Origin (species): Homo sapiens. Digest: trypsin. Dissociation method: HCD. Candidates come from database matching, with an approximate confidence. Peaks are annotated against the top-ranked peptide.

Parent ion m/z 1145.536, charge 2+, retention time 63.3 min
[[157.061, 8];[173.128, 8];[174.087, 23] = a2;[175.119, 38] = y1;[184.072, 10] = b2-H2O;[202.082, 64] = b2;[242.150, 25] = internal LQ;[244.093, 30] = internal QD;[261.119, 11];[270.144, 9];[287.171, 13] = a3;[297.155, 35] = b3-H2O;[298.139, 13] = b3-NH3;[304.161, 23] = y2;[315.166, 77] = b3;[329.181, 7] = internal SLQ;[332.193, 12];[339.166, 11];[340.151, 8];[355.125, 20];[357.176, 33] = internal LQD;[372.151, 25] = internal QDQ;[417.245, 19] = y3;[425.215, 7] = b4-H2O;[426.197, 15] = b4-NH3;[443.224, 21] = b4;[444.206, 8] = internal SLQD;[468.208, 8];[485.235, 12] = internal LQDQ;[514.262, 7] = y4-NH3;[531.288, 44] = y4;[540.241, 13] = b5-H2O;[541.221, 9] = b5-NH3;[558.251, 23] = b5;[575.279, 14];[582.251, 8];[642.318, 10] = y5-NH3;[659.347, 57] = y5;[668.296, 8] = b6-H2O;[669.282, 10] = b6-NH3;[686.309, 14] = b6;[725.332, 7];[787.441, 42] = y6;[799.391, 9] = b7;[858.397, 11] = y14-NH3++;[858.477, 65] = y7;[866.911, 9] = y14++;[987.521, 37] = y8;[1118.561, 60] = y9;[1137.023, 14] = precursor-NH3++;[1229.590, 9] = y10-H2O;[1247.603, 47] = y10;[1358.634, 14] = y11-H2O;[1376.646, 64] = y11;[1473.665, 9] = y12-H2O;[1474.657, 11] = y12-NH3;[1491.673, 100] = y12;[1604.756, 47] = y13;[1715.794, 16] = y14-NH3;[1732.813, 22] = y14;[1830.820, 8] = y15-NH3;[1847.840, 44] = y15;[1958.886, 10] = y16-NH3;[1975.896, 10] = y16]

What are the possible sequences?
NSLQDQLDEEMEAKQNLER, probability 99%

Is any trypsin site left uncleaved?
Cleavage did not occur after K14; the total is 1.

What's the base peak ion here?
The peak at m/z 1491.673 is y12: the last 12 residues (DEEMEAKQNLER), charge 1+.

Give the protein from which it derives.
Myosin-11 (MYH11, P35749), residues 1346 to 1364.

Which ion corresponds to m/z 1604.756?
m/z 1604.756 represents y13, namely the last 13 residues (LDEEMEAKQNLER), charge 1+.